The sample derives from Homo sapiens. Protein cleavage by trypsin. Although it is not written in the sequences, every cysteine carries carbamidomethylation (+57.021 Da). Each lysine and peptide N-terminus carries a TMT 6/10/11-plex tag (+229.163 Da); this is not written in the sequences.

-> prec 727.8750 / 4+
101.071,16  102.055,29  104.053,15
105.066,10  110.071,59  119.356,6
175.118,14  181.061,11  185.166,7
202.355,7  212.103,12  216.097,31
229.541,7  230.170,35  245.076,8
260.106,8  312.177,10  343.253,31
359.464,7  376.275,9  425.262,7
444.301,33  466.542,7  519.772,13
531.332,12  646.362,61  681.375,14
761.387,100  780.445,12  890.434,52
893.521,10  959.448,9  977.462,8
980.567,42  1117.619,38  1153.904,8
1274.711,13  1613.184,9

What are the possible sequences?
ITSDDESQAMQTVGVHSIVQQLHR (confidence 99%)

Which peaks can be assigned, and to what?
y1 (175.118) | y2 (312.177) | y3 (425.262) | y5 (681.375) | y6 (780.445) | y7 (893.521) | y8 (980.567) | y9 (1117.619) | b1 (343.253) | b2 (444.301) | b3 (531.332) | b4 (646.362) | b5 (761.387) | b6 (890.434) | b7 (977.462) | b7-H2O (959.448) | int SQ (216.097) | int DE (245.076) | int MQ (260.106) | immonium Q (101.071) | immonium E (102.055) | immonium M (104.053) | immonium H (110.071) | intact tag (230.170)

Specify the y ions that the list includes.
y1, y2, y3, y5, y6, y7, y8 and y9.

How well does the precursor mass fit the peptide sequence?
The theoretical value, m/z 727.8751, yields a relative error of -0.1 ppm.